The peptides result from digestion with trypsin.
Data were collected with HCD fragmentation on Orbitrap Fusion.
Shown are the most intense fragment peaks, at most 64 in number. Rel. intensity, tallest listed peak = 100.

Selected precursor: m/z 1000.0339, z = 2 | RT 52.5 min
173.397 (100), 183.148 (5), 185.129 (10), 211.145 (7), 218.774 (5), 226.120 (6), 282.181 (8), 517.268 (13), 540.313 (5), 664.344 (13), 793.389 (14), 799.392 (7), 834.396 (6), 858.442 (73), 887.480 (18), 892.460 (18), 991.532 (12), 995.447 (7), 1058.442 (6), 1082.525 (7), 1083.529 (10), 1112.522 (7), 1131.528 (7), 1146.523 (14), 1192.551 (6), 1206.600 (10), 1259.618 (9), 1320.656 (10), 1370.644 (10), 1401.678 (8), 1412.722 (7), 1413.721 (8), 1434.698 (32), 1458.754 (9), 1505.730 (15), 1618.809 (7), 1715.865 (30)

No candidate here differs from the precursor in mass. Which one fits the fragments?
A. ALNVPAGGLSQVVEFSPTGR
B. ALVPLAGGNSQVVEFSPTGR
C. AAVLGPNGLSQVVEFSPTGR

The answer is B.

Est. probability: 99%
Peaks accounted for: 183.148 [int(PL-CO)] | 185.129 [b2] | 211.145 [int(PL)] | 282.181 [int(PLA)] | 517.268 [y5] | 664.344 [y6] | 793.389 [y7] | 858.442 [y17^2] | 892.460 [y8] | 991.532 [y9] | 1206.600 [y11] | 1320.656 [y12] | 1434.698 [y14] | 1505.730 [y15] | 1618.809 [y16] | 1715.865 [y17]